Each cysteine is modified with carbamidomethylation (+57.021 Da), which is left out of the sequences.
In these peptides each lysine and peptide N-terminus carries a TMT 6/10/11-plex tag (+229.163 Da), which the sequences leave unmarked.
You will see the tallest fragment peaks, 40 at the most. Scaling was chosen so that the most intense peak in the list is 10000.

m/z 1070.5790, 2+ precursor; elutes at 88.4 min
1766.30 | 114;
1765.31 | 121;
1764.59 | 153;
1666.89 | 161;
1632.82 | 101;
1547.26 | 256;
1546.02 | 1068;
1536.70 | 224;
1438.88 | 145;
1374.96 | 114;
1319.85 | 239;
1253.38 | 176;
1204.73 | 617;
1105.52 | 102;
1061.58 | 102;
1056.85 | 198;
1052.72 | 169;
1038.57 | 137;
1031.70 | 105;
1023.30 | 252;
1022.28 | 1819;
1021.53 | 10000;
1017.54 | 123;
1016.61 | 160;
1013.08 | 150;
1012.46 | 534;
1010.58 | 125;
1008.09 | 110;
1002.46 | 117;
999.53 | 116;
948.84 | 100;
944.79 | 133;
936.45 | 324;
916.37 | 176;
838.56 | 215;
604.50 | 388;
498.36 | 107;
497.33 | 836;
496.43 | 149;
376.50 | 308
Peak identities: 376.50 y(1); 604.50 y(3); 1204.73 y(6); 1319.85 y(7); 1546.02 y(9); 936.45 b(6); 1536.70 b(9); 497.33 b(3)-H3PO4; 838.56 b(6)-H3PO4; 1438.88 b(9)-H3PO4; 1666.89 b(11)-H3PO4; 1021.53 parent-H3PO4²⁺; 498.36 b(3)-H3PO4 isotope
Best match: LAT[+79.9663]PEDKQDIDK
How sure: 0.90
Runners-up: none
Modified residues: phosphorylation on T3
Cleavages seen: 5 of 11
Organism: Mus musculus
Residues the ladder does not order: L1-T3, P4-E5, K7-D9, I10-D11

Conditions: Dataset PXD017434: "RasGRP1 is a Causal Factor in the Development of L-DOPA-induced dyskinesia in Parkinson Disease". The sample was sourced from Mus musculus. Experimental condition: material: striatum; treatment: L-DOPA; extract: phosphopeptide enrichment (Fe-NTA). Proteins were subjected to digestion with trypsin. Fragmentation: CID; instrument: Orbitrap Fusion. Expect fragment mass errors of up to 0.5 m/z.